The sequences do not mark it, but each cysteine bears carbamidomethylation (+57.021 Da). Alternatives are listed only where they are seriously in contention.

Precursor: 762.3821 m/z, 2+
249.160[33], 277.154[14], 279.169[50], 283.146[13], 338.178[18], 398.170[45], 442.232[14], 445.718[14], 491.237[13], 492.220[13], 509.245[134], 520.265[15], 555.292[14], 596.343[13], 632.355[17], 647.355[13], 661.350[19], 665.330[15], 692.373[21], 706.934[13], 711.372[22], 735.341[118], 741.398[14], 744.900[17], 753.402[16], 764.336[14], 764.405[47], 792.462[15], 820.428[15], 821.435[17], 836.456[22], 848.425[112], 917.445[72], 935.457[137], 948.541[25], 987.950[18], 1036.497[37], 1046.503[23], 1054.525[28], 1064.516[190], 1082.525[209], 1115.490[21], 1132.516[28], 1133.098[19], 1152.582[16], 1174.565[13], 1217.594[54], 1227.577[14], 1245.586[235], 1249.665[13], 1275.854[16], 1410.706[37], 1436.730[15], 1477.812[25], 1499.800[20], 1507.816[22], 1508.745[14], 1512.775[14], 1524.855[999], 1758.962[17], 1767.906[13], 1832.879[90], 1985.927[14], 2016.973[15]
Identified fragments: 279.169 -> y2, 442.232 -> y3, 1436.730 -> y12, 338.178 -> b3, 509.245 -> b5, 735.341 -> b7, 848.425 -> b8, 935.457 -> b9, 1082.525 -> b10, 1245.586 -> b11, 491.237 -> b5-H2O, 492.220 -> b5-NH3, 917.445 -> b9-H2O, 1064.516 -> b10-H2O, 1227.577 -> b11-H2O, 820.428 -> a8, 1054.525 -> a10, 1217.594 -> a11, 398.170 -> internal-SFY
Candidate: SHLGNPELSFYLF
Est. probability: 0.99
Modifications: none; Elemental formula: C73H102N16O20; Theoretical neutral mass: 1522.7456 Da; Precursor error: +2.6 ppm; Explained intensity: 44%; Bond coverage: 8 of 12; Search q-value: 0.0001; Protein match: Tether containing UBX domain for GLUT4 (Aspscr1, Q8VBT9); Protein's organism: Mus musculus; Observed mass: 1522.750 Da; Stretches of unproven order: H2-L3, G4-N5, P6-E7, L12-F13

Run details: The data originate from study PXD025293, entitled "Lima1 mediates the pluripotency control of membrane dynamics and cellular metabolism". Organism of origin: Mus musculus. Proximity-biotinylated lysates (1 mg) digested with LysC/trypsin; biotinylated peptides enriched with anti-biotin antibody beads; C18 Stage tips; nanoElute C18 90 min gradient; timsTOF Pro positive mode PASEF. The sample: treatment: proximity-dependent biotinylation of Lima1 interactors; extract: anti-biotin antibody enrichment of biotinylated peptides. Protein digestion was performed with trypsin. Measured on timsTOF Pro. Where isotope peaks gave a fragment's charge, it was converted to its singly charged m/z.